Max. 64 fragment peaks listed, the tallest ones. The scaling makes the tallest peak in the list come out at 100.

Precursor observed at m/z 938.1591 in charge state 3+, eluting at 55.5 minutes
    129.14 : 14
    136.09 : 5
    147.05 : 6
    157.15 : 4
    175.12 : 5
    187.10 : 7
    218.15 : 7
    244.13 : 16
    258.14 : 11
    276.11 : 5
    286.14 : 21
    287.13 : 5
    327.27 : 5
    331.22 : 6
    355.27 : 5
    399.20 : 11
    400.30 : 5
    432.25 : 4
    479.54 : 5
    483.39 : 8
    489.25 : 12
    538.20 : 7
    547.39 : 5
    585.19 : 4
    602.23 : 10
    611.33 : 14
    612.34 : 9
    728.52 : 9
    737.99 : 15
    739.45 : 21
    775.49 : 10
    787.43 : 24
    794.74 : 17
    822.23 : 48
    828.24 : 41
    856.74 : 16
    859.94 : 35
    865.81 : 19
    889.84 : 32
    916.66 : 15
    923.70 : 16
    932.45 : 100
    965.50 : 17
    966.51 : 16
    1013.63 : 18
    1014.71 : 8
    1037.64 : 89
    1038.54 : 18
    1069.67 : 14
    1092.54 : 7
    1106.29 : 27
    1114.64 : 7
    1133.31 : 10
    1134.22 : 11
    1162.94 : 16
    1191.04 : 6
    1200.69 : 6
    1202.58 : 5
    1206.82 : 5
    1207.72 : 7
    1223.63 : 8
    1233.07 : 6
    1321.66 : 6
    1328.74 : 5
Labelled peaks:
932.45,prec-H2O^3
1037.64,b19^2
828.24,b23^3
859.94,b24-H2O^3
889.84,b25^3
1106.29,b20^2
787.43,b7
739.45,y7
865.81,b24^3 or b16-NH3^2
1013.63,y19^2
794.74,b22^3
1162.94,b21^2
923.70,b17^2
129.14,a1 or y1-H2O
489.25,y5
258.14,b2
602.23,y6
218.15,y2
147.05,y1
331.22,y3
1191.04,b22^2
432.25,y4
Candidate: RTLTISDNGVGMTRDEVIDHLGTIAK
Certainty: 0.99
Formula: C118H202N36O41S
Monoisotopic mass: 2811.4549 Da
Share of listed intensity explained: 56%
Bonds covered: 10 of 25
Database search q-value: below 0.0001
Residues whose order the peaks leave open: R1-T2, L3-D7, N8-V17, I18-D19

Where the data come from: Protein cleavage by trypsin. Run on Orbitrap Fusion, fragmented with HCD. Fragment masses are of low resolution, good to about 0.5 m/z.